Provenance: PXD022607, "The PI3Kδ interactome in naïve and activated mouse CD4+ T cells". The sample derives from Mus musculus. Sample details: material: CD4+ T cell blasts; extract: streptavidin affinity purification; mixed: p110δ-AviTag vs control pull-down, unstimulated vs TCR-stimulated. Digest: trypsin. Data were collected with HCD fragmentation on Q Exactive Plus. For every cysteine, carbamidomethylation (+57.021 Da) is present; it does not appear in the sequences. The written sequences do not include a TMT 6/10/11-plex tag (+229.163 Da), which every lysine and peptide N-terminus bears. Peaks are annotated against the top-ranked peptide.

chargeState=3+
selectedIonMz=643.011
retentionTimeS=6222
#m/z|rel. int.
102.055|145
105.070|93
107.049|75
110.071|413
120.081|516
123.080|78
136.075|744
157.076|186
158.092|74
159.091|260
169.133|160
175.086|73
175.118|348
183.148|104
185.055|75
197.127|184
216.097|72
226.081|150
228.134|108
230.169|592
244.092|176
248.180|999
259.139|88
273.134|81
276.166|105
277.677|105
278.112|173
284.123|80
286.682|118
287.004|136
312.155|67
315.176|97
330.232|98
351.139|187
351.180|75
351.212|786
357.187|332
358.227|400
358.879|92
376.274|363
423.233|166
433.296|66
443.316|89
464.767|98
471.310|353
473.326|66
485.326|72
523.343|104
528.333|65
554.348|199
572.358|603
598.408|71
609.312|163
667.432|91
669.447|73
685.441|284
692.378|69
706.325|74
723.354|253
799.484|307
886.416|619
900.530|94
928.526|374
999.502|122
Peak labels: 136.08 (imm Y) | 886.42 (y_6) | 572.36 (b_3) | 230.17 (whole tag) | 120.08 (imm F) | 358.23 (b_1) | 928.53 (b_6) | 471.31 (b_2) | 175.12 (y_1) | 799.48 (b_5) | 685.44 (b_4) | 159.09 (imm W) | 723.35 (y_5) | 554.35 (b_3-H2O) | 244.09 (NE internal) | 278.11 (YN internal) | 423.23 (y_3) | 609.31 (y_4) | 226.08 (NE-H2O internal) | 102.06 (imm E) | 999.50 (y_7) | 228.13 (LN internal) | 276.17 (y_2) | 330.23 (a_1) | 900.53 (a_6) | 667.43 (b_4-H2O) | 443.32 (a_2) | 259.14 (y_2-NH3) | 158.09 (y_1-NH3) | 706.33 (y_5-NH3) | 216.10 (NE-CO internal)
Match: QLTLNEIYNWFTR [99%]
Mods: only the fixed ones
Elemental formula: C87[13C]4H136N21[15N]O24
Calculated monoisotopic mass: 1926.0202 Da
Bonds covered: 12 of 12
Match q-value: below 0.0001
Measured neutral mass: 1926.011 Da